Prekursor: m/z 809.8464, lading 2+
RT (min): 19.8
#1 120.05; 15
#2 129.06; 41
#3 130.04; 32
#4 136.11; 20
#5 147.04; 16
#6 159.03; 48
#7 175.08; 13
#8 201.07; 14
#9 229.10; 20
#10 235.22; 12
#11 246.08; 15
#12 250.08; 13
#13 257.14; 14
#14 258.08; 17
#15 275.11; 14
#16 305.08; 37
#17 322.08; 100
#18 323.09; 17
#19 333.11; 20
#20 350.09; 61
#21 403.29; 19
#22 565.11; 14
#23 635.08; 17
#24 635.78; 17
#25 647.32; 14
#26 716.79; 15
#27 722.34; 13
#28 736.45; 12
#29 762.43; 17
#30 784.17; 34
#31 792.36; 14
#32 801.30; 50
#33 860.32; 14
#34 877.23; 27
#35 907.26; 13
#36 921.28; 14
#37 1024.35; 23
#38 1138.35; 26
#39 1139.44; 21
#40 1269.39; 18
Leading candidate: WYMNFDDDEKQK (confidence 0.99)
Chemical formula: C72H99N17O24S
Intensity explained: 55%
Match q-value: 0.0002
Protein match: AP complex subunit sigma (AP-2sigma, Q9VDC3)
Position in protein: 19-30
Explained peaks:
147.04: y1
275.11: y2
403.29: y3
647.32: y5
762.43: y6
877.23: y7
1024.35: y8
1138.35: y9
1269.39: y10
635.08: y10 2+
716.79: y11 2+
350.09: b2
129.06: y1-H2O
257.14: y2-H2O
258.08: y2-NH3
860.32: y7-NH3
322.08: a2
120.05: imm F
136.11: imm Y
1139.44: y9 M+1

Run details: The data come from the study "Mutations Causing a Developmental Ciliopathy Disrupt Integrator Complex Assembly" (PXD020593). Species listed for the study: Drosophila melanogaster and Homo sapiens. Sample conditions: strain: S2. The digestion used trypsin. Instrument for these spectra: Orbitrap Fusion. Expect fragment mass errors of up to 0.5 m/z.